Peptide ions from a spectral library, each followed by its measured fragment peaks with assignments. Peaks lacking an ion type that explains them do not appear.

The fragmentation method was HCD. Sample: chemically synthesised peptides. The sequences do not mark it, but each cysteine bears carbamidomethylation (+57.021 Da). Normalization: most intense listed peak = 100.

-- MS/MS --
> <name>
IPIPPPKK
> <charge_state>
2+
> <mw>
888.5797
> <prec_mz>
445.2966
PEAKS
	421.281 [3] [b4]
	549.333 [2] [y5-NH3]
	566.372 [100] [y5]
	679.452 [13] [y6]
	743.483 [2] [b7]
	776.516 [9] [y7]
P(correct): 98%